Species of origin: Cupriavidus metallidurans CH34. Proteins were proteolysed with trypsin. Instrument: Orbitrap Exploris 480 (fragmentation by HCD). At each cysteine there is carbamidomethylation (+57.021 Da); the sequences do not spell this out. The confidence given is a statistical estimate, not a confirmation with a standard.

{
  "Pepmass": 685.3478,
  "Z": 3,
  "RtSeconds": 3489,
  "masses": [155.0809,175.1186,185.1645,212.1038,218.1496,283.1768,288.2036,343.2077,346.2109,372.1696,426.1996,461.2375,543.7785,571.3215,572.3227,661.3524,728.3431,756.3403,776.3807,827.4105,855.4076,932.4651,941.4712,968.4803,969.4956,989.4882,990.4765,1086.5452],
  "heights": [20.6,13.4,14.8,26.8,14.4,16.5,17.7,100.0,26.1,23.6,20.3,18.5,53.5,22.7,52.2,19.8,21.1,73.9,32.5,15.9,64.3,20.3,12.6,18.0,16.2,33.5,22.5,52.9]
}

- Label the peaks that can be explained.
  218.1496,y2+
346.2109,y4+
461.2375,y5+
661.3524,y7+
776.3807,y8+
932.4651,y10+
989.4882,y11+
1086.5452,y12+
543.7785,y12++
372.1696,b3+
756.3403,b8+
855.4076,b9+
968.4803,b10+
728.3431,a8+
155.0809,int PG
212.1038,int PGG
426.1996,int PGGVN(+0.98)

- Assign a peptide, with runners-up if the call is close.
  #1 YAHAQGGAVLPGGVN(+0.98)TVDGAAK (99%)